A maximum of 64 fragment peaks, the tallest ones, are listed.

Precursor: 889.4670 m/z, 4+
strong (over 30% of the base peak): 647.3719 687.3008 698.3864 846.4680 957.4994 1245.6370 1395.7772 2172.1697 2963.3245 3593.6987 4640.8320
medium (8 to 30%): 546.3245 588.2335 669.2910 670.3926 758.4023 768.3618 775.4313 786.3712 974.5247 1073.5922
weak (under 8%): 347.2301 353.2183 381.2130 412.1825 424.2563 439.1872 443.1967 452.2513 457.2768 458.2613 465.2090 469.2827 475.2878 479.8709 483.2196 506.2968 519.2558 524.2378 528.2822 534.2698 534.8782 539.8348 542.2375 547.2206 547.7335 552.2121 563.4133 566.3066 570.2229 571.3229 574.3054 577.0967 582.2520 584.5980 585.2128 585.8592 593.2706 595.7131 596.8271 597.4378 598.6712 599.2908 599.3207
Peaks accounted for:
y3 +SLK 347.2301
y4 +Q 475.2878
y5 +A 546.3245
y6 +T 647.3719
y7 +Q 775.4313
y8 +A 846.4680
y9 +Q 974.5247
y10 +V 1073.5922
y12 +GD 1245.6370
b5 469.2827
y4-H2O 457.2768
y4-NH3 458.2613
y7-NH3 758.4023
y9-NH3 957.4994
b5-NH3 452.2513
b6-NH3 599.3207
b7-NH3 698.3864
PETME internal 588.2335
PETMEV internal 687.3008
Peptide call: AGNLLFVSGQVPLVPETMEVVEGDVQAQTAQSLK (probable)
Formula: C156H256N40O52S; Theoretical neutral mass: 3553.8338 Da; Precursor mass error: +1.4 ppm; Explained intensity: 46%; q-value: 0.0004; From protein: Translation inhibitor endoribonuclease (CD630_25130, Q182K0); Protein positions: 24-57; Organism: Clostridioides difficile; Neutral mass: 3553.839 Da; Order not fixed by the main ion series: A1-L5, F6-E22, G23-D24, S32-K34

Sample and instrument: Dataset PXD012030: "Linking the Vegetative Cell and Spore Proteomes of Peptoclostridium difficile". Material from Clostridioides difficile 630 was analysed. Recorded for this sample: strain: 630; method: 15N metabolic labelling; ZIC-HILIC fractionation; nanoLC FT-ICR MS/MS. Cleavage enzyme: trypsin.